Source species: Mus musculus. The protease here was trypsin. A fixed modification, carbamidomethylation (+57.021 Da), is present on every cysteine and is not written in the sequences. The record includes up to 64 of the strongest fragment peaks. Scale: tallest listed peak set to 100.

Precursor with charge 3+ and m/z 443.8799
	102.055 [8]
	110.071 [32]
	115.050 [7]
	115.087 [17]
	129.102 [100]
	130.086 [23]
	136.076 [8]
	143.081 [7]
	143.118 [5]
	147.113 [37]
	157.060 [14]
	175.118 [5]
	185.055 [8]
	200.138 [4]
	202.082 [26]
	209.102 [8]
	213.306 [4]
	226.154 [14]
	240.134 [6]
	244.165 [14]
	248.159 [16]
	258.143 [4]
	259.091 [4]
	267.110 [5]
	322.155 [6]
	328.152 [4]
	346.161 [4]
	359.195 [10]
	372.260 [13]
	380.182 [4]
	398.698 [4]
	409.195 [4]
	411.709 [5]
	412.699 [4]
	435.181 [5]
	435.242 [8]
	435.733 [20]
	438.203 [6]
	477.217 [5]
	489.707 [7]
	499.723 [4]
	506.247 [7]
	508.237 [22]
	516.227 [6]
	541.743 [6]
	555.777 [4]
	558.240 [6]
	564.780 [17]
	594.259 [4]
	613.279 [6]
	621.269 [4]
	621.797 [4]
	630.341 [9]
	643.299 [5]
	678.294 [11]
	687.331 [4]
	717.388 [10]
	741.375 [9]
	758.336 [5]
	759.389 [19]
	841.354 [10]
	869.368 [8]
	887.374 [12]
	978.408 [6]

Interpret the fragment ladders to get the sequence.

The precursor at m/z 443.8799 with charge 3+ has a neutral mass of 1328.618 Da.

y ions in order from the C-terminus, measured from water plus a proton (19.018):
y1 147.113: +128.095 = K
y2 248.159: +101.046 = T
y4 506.247: +258.088 = tentatively E + E
y5 643.299: +137.052 = H
y6 758.336: +115.037 = D
y7 887.374: +129.038 = E
Spacing between the final y ion and MH+: 442.25 = unidentified residues

Series: b; read from: N-terminus; start: a proton (1.007):
b2 202.082: +201.075 = a gap (could be N + S, in either order)
b? 687.331: +485.249 = unidentified residues

Between the cleavages of b 202.082 and y 887.374, by the precursor mass: 241.18 = a gap (could be K + L/I, in either order)

From these steps alone: (201.075 Da)(241.18 Da)EDH(258.088 Da)TK.

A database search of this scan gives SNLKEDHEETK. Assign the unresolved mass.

SN weighs 201.075, for the gap of 201.075.
LK weighs 241.179, for the gap of 241.18.
EE weighs 258.085, for the gap of 258.088.
Calculated mass 1328.621 Da; observed 1328.618 Da.

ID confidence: 99%
Fragment assignments: 147.11 = y1 +K | 248.16 = y2 +T | 506.25 = y4 +EE | 643.30 = y5 +H | 322.16 = y5++ | 758.34 = y6 +D | 887.37 = y7 +E | 508.24 = y8++ +K | 564.78 = y9++ +L | 621.80 = y10++ +N | 202.08 = b2 +SN | 687.33 = b6 | 412.70 = b7++ +H | 477.22 = b8++ +E | 541.74 = b9++ +E | 129.10 = y1-H2O | 130.09 = y1-NH3 | 359.20 = y3-H2O | 869.37 = y7-H2O | 435.18 = y7-H2O++ | 499.72 = y8-NH3++ | 555.78 = y9-H2O++ | 613.28 = y10-NH3++ | 185.06 = b2-NH3 | 438.20 = p-NH3+++ | 240.13 = KE-H2O internal | 258.14 = KE internal | 259.09 = EE internal | 267.11 = HE internal | 102.06 = immonium E | 110.07 = immonium H